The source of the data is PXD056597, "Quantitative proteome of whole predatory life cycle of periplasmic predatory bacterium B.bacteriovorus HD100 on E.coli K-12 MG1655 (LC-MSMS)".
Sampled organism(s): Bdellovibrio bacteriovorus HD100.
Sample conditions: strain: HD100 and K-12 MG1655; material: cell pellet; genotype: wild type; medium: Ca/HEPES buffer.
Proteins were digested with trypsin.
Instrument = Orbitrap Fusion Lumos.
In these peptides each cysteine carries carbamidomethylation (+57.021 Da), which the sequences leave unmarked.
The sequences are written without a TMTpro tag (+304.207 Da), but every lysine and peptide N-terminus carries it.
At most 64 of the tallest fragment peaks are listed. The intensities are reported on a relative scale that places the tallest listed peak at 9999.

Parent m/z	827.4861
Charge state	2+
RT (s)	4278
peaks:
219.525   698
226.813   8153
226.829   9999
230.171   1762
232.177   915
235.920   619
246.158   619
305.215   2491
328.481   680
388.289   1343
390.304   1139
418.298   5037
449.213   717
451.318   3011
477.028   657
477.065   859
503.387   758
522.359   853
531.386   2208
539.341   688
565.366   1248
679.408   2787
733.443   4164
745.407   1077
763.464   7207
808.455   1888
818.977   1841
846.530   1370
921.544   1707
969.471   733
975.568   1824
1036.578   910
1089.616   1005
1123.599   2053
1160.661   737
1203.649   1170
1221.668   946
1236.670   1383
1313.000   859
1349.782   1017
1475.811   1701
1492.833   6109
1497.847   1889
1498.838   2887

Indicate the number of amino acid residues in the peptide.
Its length is 9 residues.

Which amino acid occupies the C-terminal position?
The residue is lysine (K).

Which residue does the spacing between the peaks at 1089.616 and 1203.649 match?
They sit 114.033 apart, and that matches asparagine (N) (residue mass 114.043).

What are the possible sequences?
1. LISDLENNK [0.99]

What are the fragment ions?
mz,ion
305.215,tag ion
390.304,a1
418.298,b1
451.318,y1
503.387,a2
531.386,b2
565.366,y2
679.408,y3
733.443,b4
808.455,y4
818.977,precursor-NH3²⁺
846.530,b5
921.544,y5
975.568,b6
1036.578,y6
1089.616,b7
1123.599,y7
1203.649,b8
1236.670,y8

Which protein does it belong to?
Uncharacterized protein (Bd2212, Q6ML11), residues 617 to 625.

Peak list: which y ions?
y1, y2, y3, y4, y5, y6, y7 and y8.